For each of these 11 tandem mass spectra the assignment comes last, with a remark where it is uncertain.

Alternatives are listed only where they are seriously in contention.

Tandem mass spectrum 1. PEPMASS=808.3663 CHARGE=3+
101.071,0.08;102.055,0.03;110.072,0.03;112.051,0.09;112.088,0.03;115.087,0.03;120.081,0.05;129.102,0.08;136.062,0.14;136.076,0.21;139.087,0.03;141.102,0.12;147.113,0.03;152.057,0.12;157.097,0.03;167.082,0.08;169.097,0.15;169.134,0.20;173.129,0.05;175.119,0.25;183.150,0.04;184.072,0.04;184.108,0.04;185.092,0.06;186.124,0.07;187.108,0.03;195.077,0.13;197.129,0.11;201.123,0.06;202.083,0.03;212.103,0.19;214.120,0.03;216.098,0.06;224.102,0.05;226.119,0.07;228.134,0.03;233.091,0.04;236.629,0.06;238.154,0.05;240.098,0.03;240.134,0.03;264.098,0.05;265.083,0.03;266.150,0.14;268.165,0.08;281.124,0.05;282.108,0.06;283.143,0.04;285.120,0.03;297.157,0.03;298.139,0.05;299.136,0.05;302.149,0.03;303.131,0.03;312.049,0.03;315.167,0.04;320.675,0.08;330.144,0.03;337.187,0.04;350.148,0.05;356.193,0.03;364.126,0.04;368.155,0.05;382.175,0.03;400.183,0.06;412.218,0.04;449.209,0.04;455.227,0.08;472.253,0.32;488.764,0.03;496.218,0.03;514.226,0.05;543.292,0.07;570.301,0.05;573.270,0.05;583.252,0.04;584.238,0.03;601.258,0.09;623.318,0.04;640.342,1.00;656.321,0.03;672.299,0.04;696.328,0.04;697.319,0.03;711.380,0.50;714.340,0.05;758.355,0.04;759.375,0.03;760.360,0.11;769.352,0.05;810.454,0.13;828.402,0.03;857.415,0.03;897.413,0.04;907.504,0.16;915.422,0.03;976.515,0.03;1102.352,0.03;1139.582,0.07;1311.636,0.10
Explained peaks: 101.071 = immonium Q; 102.055 = immonium E; 112.088 = immonium R-NH3; 129.102 = internal VG-CO; 136.076 = immonium Y; 141.102 = internal AP-CO; 157.097 = internal VG; 167.082 = internal PS-H2O; 169.097 = internal AP; 169.134 = internal PV-CO; 173.129 = internal SL-CO; 175.119 = y_1; 184.072 = internal NS-H2O; 184.108 = a_2; 185.092 = internal PS; 187.108 = internal SV; 195.077 = b_2-NH3; 197.129 = internal PV; 201.123 = internal SL; 202.083 = internal NS; 212.103 = b_2; 216.098 = internal SQ; 228.134 = internal LN; 236.629 = y_4 2+; 240.134 = internal APA; 266.150 = internal PAP; 268.165 = internal PVA; 281.124 = b_3-H2O; 282.108 = b_3-NH3; 285.120 = internal SSQ-H2O; 297.157 = internal SLN-H2O; 298.139 = internal PAE; 299.136 = b_3; 303.131 = internal SSQ; 315.167 = internal SLN; 320.675 = y_6 2+; 337.187 = internal APAP; 356.193 = y_7 2+; 364.126 = internal S(ph)PV; 368.155 = b_4-H2O; 400.183 = internal PSSQ; 455.227 = y_4-NH3; 472.253 = y_4; 488.764 = y_10-H3PO4 2+; 496.218 = b_5-H2O; 514.226 = b_5; 543.292 = y_5; 570.301 = y_11-H3PO4 2+; 583.252 = b_6-H2O; 584.238 = b_6-NH3; 601.258 = b_6; 623.318 = y_6-NH3; 640.342 = y_6; 656.321 = y_13-H3PO4 2+; 696.328 = b_7-H2O; 697.319 = b_7-NH3; 711.380 = y_7; 714.340 = b_7; 810.454 = y_8; 897.413 = b_9-H2O; 907.504 = y_9; 915.422 = b_9; 976.515 = y_10-H3PO4; 1139.582 = y_11-H3PO4; 1311.636 = y_13-H3PO4
Putative IDs: {"NPSSQSLNSVGDYS(ph)PVAPAPAER": 0.99}
Modified residues: phosphorylation on S14; Chemical formula: C99H156N29O40P; Calculated monoisotopic mass: 2422.0802 Da; Precursor mass error: -1.3 ppm; Order not shown by the fragments: N1-P2, S4-Q5, N8-S9, V10-S14, P20-E22

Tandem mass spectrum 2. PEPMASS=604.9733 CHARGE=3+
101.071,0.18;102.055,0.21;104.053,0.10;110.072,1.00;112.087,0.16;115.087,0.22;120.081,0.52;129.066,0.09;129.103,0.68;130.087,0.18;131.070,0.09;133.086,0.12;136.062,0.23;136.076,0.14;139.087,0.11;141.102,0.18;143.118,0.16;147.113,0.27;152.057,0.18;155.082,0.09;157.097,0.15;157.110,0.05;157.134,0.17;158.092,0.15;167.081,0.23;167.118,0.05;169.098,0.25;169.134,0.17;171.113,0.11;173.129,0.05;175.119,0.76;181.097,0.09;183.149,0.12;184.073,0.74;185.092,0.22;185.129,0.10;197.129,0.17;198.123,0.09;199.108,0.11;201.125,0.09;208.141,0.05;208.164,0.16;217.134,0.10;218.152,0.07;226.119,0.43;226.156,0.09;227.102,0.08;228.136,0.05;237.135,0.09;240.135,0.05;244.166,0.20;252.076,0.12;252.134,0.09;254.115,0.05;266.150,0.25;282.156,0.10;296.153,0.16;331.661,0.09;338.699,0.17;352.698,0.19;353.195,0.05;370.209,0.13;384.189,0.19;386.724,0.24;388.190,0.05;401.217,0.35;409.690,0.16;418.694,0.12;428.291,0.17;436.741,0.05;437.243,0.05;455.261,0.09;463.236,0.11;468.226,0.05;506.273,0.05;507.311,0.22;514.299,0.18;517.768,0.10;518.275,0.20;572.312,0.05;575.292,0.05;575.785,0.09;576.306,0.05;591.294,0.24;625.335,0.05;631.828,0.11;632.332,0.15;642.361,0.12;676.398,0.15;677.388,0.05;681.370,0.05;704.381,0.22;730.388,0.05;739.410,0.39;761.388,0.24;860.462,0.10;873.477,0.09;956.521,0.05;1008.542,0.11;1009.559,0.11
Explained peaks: 112.087 = immonium R-NH3; 157.110 = b_2 2+; 158.092 = y_1-NH3; 175.119 = y_1; 296.153 = y_6 2+; 352.698 = y_7 2+; 384.189 = b_6 2+; 418.694 = b_7-H2O 2+; 468.226 = b_8-H2O 2+; 517.768 = b_9-H2O 2+; 572.312 = precursor-H3PO4 3+; 591.294 = y_6; 704.381 = y_7; 761.388 = y_8; 860.462 = y_9
Putative IDs: {"RRSVTS(ph)SVVGLSNGSAR": 0.30, "RRS(ph)VTSSVVGLSNGSAR": 0.20, "RRSVT(ph)SSVVGLSNGSAR": 0.20, "RRSVTSS(ph)VVGLSNGSAR": 0.15}

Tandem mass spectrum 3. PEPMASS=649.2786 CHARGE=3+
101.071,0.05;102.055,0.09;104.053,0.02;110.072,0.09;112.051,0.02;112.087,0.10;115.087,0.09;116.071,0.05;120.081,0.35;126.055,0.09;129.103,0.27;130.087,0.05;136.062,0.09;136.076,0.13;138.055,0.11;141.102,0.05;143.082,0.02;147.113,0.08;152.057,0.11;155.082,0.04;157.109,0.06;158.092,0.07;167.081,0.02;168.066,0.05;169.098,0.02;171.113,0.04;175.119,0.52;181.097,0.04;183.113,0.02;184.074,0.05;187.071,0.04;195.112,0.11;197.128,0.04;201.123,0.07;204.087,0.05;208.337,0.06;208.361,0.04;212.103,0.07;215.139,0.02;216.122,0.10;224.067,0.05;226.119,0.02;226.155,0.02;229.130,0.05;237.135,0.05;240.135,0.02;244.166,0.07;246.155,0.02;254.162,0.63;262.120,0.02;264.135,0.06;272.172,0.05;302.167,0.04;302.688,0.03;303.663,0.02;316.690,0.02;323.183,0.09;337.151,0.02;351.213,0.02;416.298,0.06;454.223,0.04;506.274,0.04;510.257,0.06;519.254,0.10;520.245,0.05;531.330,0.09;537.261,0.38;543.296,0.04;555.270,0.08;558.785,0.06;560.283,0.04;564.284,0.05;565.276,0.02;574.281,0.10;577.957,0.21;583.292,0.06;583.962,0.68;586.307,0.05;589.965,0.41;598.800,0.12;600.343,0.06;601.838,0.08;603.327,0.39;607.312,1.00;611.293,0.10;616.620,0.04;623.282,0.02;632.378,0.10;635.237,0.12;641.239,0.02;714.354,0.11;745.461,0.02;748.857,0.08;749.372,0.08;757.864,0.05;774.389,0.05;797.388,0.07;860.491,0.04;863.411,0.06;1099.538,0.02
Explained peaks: 102.055 = immonium E; 104.053 = immonium M; 112.087 = immonium R-NH3; 136.076 = immonium Y; 157.109 = y_1-H2O; 158.092 = y_1-NH3; 175.119 = y_1; 229.130 = y_2-NH3; 237.135 = b_2-NH3; 246.155 = y_2; 254.162 = b_2; 302.167 = y_5 2+; 323.183 = b_3-H3PO4; 351.213 = internal PPR; 454.223 = b_4-H3PO4; 506.274 = y_4; 510.257 = y_8 2+; 558.785 = y_9 2+; 598.800 = y_10-NH3 2+; 603.327 = y_5; 607.312 = y_10 2+; 616.620 = precursor-H3PO4 3+; 635.237 = b_5-H3PO4; 714.354 = y_6-H2O; 863.411 = y_7; 1099.538 = y_9-NH3
Putative IDs: {"RPS(ph)MT(ph)PPRMEPPYAR": 0.99}
Modified residues: phosphorylation on S3 and phosphorylation on T5; Chemical formula: C77H126N24O27P2S2; Calculated monoisotopic mass: 1944.8141 Da; Precursor mass error: -0.1 ppm; Order not shown by the fragments: R1-P2, S3-T5, M9-E10, P12-Y13

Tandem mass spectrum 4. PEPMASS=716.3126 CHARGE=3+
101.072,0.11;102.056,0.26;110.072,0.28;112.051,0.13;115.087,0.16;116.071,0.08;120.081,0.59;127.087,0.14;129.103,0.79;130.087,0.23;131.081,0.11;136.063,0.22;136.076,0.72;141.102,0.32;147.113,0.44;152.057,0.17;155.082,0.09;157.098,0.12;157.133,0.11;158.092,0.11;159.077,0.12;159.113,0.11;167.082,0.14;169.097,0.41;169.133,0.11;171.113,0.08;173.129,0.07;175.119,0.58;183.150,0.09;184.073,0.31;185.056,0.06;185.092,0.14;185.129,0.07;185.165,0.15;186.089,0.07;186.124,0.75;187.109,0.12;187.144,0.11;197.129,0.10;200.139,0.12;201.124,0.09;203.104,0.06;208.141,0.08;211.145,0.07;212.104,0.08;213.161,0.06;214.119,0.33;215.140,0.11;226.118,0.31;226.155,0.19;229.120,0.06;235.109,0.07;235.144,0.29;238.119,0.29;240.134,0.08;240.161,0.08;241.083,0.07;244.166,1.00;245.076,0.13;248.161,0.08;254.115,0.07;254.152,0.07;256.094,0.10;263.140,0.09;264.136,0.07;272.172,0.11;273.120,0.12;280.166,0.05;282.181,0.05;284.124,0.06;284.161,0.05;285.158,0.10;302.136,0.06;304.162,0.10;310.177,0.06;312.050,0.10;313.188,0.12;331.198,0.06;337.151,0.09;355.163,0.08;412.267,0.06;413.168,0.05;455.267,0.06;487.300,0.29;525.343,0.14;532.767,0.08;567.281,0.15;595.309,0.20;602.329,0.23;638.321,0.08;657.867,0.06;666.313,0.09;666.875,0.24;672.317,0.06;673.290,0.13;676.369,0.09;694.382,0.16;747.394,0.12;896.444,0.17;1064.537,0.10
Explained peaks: 102.056 = immonium E; 120.081 = immonium F; 129.103 = y_1-H2O; 130.087 = y_1-NH3; 136.076 = immonium Y; 147.113 = y_1; 186.124 = a_2; 214.119 = b_2; 226.155 = y_2-H2O; 244.166 = y_2; 282.181 = internal PAI; 284.124 = internal VDS-H2O; 302.136 = internal VDS; 313.188 = b_3; 413.168 = internal DEPA; 525.343 = y_5
Putative IDs: {"NVVDSAYAFS(ph)DEDEPAIPK": 0.55, "NVVDSAY(ph)AFSDEDEPAIPK": 0.15, "NVVDS(ph)AYAFSDEDEPAIPK": 0.15}

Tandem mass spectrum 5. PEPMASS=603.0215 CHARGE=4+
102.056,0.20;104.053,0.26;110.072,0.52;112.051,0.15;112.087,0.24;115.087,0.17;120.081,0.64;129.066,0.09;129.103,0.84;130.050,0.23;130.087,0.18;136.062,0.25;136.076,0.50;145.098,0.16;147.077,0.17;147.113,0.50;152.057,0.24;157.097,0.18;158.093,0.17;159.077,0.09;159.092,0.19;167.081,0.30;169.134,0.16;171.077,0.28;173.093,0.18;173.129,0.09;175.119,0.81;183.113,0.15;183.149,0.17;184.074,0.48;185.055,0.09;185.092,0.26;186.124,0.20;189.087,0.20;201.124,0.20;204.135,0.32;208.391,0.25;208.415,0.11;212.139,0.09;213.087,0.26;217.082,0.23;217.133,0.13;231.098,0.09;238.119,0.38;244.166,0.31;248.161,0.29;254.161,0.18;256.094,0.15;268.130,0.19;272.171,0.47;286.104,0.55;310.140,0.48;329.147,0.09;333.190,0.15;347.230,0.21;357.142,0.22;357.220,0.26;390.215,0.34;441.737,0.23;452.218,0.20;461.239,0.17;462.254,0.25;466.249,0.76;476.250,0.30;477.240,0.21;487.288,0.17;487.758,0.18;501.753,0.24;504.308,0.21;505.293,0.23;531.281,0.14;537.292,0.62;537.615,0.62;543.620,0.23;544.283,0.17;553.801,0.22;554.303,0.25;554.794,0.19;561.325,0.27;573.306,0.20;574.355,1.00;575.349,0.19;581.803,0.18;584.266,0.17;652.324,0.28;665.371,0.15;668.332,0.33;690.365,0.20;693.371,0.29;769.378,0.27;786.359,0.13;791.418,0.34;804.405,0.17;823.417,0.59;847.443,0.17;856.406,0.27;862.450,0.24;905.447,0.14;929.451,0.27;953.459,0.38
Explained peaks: 102.056 = immonium E; 104.053 = immonium M; 110.072 = immonium H; 112.087 = immonium R-NH3; 158.093 = y_1-NH3; 175.119 = y_1; 189.087 = a_2; 217.082 = b_2; 254.161 = y_2-H2O; 272.171 = y_2; 286.104 = b_3-H3PO4; 310.140 = internal PPD; 357.142 = b_4-H3PO4; 466.249 = y_4; 477.240 = y_9 2+; 537.292 = y_5; 652.324 = y_18 3+; 668.332 = y_6; 693.371 = internal PNREPV; 769.378 = y_7; 823.417 = y_15 2+; 856.406 = y_8; 929.451 = y_17 2+; 953.459 = y_9
Putative IDs: {"TDS(ph)APPDPNREPVPSTMAGHPR": 0.95}
Modified residues: phosphorylation on S3; Chemical formula: C97H154N31O37PS; Calculated monoisotopic mass: 2408.0580 Da; Precursor mass error: -0.5 ppm; Order not shown by the fragments: T1-D2, S3-A4, P6-D7, P8-V13, G19-H20

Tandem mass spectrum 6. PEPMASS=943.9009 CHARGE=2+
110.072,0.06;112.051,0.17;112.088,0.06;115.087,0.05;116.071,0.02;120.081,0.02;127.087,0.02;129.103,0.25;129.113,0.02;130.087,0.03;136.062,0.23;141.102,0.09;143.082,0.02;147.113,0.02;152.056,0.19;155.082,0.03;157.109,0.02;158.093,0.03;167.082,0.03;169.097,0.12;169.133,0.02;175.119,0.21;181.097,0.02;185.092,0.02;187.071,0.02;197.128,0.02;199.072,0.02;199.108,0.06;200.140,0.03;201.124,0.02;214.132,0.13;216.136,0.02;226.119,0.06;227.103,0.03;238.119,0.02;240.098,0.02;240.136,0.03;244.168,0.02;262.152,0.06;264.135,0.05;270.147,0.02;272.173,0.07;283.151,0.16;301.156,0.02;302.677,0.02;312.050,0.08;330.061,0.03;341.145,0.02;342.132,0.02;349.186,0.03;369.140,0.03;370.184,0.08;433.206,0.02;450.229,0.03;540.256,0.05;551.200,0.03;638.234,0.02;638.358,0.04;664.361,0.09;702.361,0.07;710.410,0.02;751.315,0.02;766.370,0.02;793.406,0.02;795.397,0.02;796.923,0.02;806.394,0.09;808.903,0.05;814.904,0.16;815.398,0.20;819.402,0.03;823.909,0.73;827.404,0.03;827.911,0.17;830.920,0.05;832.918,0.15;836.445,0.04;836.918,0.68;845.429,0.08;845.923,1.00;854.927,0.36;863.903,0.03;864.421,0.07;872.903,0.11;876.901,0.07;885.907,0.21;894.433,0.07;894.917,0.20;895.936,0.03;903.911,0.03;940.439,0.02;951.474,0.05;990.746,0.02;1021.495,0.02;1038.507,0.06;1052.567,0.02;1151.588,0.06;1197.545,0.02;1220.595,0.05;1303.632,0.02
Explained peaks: 112.088 = immonium R-NH3; 129.113 = a_1; 157.109 = y_1-H2O; 158.093 = y_1-NH3; 175.119 = y_1; 214.132 = b_2; 262.152 = y_2; 283.151 = b_3-H3PO4; 349.186 = y_3; 370.184 = b_4-H3PO4; 433.206 = y_4-NH3; 450.229 = y_4; 551.200 = b_5-H2O; 638.234 = b_6-H3PO4; 664.361 = y_6; 751.315 = b_7-H3PO4; 793.406 = y_7; 894.917 = precursor-H3PO4 2+; 951.474 = y_9; 1021.495 = y_10-NH3; 1038.507 = y_10; 1151.588 = y_11; 1220.595 = y_12-H3PO4
Putative IDs: {"RGS(ph)STS(ph)LSSAETLTSSR": 0.40, "RGSS(ph)TS(ph)LSSAETLTSSR": 0.20, "RGS(ph)ST(ph)SLSSAETLTSSR": 0.15, "RGSS(ph)T(ph)SLSSAETLTSSR": 0.15}

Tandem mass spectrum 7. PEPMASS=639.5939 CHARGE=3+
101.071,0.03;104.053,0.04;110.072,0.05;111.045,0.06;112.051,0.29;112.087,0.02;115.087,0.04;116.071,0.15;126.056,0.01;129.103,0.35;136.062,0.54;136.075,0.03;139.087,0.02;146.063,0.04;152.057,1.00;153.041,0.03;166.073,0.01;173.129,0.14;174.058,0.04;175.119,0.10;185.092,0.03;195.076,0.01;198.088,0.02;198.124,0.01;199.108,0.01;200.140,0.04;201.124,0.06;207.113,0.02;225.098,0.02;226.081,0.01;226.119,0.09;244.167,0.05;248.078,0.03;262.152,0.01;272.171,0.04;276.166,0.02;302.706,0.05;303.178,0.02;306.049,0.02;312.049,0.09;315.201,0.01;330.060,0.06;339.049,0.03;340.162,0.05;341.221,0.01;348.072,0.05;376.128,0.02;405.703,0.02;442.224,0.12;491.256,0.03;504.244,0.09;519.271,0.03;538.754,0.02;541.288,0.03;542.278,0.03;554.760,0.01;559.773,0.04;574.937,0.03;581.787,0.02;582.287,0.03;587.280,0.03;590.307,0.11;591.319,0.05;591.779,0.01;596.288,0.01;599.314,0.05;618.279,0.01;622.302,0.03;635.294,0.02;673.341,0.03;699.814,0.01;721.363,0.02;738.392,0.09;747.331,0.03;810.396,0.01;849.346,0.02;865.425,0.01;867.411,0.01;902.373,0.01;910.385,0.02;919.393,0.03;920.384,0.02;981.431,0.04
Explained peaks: 101.071 = immonium Q; 104.053 = immonium M; 110.072 = immonium H; 112.087 = immonium R-NH3; 146.063 = a_1; 174.058 = b_1; 175.119 = y_1; 303.178 = y_2; 405.703 = y_6 2+; 504.244 = y_9-H3PO4 2+; 541.288 = y_4-H2O; 596.288 = y_11-H3PO4 2+; 673.341 = y_5; 810.396 = y_6; 867.411 = y_7
Putative IDs: {"(ac)-MDPQNPSS(ph)AGHNQQQR": 0.85, "(ac)-MDPQNPS(ph)SAGHNQQQR": 0.05}
Modified residues: acetylation on the N-terminus and phosphorylation on S8; Chemical formula: C72H114N27O31PS; Calculated monoisotopic mass: 1915.7632 Da; Precursor mass error: -1.8 ppm; Order not shown by the fragments: D2-A9, N12-Q14

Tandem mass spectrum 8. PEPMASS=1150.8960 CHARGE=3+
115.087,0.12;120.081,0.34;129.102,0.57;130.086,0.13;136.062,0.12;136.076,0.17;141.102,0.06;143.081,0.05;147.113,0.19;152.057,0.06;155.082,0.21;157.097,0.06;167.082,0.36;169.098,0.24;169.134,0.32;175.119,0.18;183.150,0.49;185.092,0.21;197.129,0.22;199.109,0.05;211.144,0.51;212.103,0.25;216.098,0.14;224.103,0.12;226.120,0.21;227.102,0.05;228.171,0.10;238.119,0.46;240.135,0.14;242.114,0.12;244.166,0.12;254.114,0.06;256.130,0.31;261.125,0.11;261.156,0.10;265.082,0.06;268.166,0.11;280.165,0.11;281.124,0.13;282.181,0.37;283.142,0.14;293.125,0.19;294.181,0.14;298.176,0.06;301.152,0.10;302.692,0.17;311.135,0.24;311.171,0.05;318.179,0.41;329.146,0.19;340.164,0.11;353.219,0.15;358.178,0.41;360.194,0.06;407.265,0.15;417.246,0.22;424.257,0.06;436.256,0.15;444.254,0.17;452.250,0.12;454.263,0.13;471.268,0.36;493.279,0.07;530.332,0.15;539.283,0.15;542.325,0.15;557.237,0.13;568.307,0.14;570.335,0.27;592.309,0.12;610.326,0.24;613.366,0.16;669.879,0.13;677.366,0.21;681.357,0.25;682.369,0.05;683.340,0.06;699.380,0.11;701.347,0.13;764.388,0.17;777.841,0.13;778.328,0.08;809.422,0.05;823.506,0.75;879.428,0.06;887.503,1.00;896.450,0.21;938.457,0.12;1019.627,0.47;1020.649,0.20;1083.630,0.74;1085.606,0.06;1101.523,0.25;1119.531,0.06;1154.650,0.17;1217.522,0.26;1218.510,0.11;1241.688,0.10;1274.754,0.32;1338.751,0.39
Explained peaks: 129.102 = y_1-H2O; 130.086 = y_1-NH3; 136.076 = immonium Y; 147.113 = y_1; 211.144 = b_2-NH3; 224.103 = internal PGS-H2O; 228.171 = b_2; 238.119 = internal PSA-H2O; 242.114 = internal PGS; 256.130 = internal PSA; 261.156 = y_2; 268.166 = internal APV; 280.165 = internal SPL-H2O; 282.181 = internal PLA; 294.181 = internal PVP; 298.176 = internal SPL; 301.152 = y_3-NH3; 318.179 = y_3; 329.146 = internal PGSS; 353.219 = internal PLAA; 358.178 = internal PIM(ox); 360.194 = internal M(ox)LV; 407.265 = internal PVPI; 417.246 = y_4; 452.250 = internal PSAPV; 471.268 = internal PIM(ox)L; 530.332 = y_5; 539.283 = internal PGSSPL; 568.307 = internal PLAATN; 570.335 = internal PIM(ox)LV; 613.366 = y_6-CH4SO; 669.879 = y_13 2+; 677.366 = y_6; 701.347 = b_7-H3PO4; 823.506 = y_8-CH4SO; 887.503 = y_8; 1019.627 = y_10-CH4SO; 1083.630 = y_10; 1119.531 = b_11-H3PO4; 1154.650 = y_11; 1217.522 = b_11; 1241.688 = y_12; 1274.754 = y_13-CH4SO; 1338.751 = y_13
Putative IDs: {"VKESTSS(ph)PSAYPGSSPLAATNPSAPVPIM(ox)LVGNK": 0.40, "VKES(ph)TSSPSAYPGSSPLAATNPSAPVPIM(ox)LVGNK": 0.20, "VKESTS(ph)SPSAYPGSSPLAATNPSAPVPIM(ox)LVGNK": 0.15, "VKEST(ph)SSPSAYPGSSPLAATNPSAPVPIM(ox)LVGNK": 0.05}

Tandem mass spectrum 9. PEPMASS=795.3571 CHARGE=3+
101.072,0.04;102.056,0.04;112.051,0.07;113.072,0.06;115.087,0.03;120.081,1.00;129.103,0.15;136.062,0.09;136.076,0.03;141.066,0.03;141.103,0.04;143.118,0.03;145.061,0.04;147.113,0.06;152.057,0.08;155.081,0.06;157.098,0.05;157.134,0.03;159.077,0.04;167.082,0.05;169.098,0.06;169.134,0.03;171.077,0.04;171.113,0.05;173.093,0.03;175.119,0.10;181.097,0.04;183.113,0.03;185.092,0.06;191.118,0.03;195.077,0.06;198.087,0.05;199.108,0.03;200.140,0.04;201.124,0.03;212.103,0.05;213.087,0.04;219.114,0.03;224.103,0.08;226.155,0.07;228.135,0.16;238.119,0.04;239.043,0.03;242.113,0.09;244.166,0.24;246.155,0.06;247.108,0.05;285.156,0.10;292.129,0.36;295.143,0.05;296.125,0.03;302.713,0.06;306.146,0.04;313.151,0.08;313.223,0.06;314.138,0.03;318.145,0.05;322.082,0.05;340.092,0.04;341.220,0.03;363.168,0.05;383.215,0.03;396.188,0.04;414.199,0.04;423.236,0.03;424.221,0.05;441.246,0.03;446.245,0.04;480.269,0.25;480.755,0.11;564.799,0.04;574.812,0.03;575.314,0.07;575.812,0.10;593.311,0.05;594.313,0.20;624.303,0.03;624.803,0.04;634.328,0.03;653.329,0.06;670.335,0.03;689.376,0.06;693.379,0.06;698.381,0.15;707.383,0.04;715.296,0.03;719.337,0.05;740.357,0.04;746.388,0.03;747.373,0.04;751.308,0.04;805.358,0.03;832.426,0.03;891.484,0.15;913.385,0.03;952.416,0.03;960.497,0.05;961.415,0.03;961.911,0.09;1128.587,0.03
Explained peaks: 120.081 = immonium F; 141.066 = b_2-H3PO4; 175.119 = y_1; 239.043 = b_2; 242.113 = b_3-H3PO4; 246.155 = y_2; 285.156 = internal IGN; 306.146 = internal SFA; 313.151 = b_4-H3PO4; 322.082 = b_3-H2O; 340.092 = b_3; 383.215 = y_3; 414.199 = b_5-H3PO4; 446.245 = y_8 2+; 480.269 = y_4; 480.755 = y_9-H3PO4 2+; 564.799 = y_11-H3PO4 2+; 593.311 = y_12-H3PO4 2+; 594.313 = y_5; 693.379 = y_6; 719.337 = b_8-H3PO4; 832.426 = b_9-H3PO4; 891.484 = y_8; 960.497 = y_9-H3PO4; 1128.587 = y_11-H3PO4
Putative IDs: {"S(ph)ATATSFAIGNGPAS(ph)PTVNPHAR": 0.60, "SAT(ph)ATSFAIGNGPAS(ph)PTVNPHAR": 0.25}

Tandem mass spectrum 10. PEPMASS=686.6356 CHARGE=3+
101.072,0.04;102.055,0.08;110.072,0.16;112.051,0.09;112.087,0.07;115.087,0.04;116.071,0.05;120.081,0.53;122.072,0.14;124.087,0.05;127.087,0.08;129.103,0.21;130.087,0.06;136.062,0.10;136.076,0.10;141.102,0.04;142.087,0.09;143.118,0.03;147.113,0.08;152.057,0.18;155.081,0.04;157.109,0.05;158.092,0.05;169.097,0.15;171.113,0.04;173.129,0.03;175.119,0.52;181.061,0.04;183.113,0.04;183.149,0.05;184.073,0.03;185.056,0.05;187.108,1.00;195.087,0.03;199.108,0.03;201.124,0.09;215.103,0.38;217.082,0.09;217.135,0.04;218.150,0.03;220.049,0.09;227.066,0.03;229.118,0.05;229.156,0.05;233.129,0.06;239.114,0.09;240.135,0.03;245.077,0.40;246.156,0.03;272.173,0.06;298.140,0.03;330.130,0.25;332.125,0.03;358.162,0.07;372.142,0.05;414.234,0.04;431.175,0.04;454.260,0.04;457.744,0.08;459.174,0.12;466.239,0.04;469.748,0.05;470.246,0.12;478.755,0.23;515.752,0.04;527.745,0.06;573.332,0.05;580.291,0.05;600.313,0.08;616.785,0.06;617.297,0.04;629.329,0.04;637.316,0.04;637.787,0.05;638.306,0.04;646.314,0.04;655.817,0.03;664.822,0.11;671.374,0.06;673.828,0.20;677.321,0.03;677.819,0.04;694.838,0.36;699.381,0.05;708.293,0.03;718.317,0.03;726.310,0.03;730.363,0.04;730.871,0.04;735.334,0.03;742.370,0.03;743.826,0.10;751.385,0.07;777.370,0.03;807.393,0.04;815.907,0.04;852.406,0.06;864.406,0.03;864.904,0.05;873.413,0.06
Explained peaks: 102.055 = immonium E; 112.087 = immonium R-NH3; 136.076 = immonium Y; 157.109 = y_1-H2O; 158.092 = y_1-NH3; 175.119 = y_1; 187.108 = a_2; 215.103 = b_2; 330.130 = b_3; 358.162 = internal DEL; 414.234 = y_7-H3PO4 2+; 431.175 = a_4; 459.174 = b_4; 478.755 = y_8-H3PO4 2+; 527.745 = y_8 2+; 646.314 = y_11-H3PO4 2+; 694.838 = y_12-H3PO4 2+; 718.317 = internal PYGDER; 743.826 = y_12 2+; 751.385 = y_13-H3PO4 2+; 815.907 = y_14-H3PO4 2+; 873.413 = y_15-H3PO4 2+
Putative IDs: {"DVDELPYGDERPSS(ph)SRR": 0.40, "DVDELPYGDERPSSS(ph)RR": 0.30, "DVDELPYGDERPS(ph)SSRR": 0.30}

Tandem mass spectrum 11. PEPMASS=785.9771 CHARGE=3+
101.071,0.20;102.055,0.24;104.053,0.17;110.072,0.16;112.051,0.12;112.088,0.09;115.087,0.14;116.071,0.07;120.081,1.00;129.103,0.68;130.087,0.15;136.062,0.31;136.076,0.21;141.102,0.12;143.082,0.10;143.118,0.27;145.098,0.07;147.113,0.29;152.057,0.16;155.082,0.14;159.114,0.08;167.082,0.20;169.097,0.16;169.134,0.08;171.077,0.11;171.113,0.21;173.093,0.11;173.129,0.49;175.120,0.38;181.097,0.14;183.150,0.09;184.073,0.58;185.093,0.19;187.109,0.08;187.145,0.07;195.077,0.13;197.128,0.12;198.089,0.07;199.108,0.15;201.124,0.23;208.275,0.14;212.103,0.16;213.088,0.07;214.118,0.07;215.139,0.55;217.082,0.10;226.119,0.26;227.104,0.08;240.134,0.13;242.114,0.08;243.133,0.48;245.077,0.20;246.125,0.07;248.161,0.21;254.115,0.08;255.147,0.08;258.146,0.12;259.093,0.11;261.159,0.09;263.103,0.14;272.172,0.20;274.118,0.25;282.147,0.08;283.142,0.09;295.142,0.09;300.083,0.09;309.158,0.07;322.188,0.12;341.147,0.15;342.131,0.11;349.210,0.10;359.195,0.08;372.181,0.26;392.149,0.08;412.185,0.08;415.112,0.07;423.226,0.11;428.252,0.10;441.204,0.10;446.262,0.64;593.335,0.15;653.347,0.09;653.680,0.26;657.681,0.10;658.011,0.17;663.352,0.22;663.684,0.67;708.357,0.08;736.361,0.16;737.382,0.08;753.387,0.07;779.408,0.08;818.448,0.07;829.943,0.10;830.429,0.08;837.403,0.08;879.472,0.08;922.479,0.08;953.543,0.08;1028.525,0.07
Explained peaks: 102.055 = immonium E; 104.053 = immonium M; 116.071 = y_2-NH3 2+; 120.081 = immonium F; 129.103 = y_1-H2O; 130.087 = y_1-NH3; 147.113 = y_1; 215.139 = a_2; 243.133 = b_2; 248.161 = y_2; 349.210 = y_3; 372.181 = b_3; 392.149 = internal FDE; 428.252 = y_4-H2O; 446.262 = y_4; 593.335 = y_5; 837.403 = y_7
Putative IDs: {"LEELFDEMDS(ph)DDDEFPTTK": 0.90}
Modified residues: phosphorylation on S10; Chemical formula: C97H143N20O44PS; Calculated monoisotopic mass: 2354.9025 Da; Precursor mass error: +2.9 ppm; Order not shown by the fragments: L1-E2, L4-D12, D13-E14

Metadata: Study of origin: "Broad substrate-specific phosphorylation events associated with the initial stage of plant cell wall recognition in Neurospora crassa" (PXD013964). Taxon: Neurospora crassa. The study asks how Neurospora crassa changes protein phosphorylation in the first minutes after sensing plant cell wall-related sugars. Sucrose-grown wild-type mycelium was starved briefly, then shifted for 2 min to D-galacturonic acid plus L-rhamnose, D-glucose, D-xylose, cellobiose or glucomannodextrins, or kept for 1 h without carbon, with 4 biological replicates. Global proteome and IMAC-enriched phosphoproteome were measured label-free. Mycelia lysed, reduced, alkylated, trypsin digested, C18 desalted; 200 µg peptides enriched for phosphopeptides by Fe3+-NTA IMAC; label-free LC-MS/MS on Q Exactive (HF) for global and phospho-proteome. Cleaved with trypsin.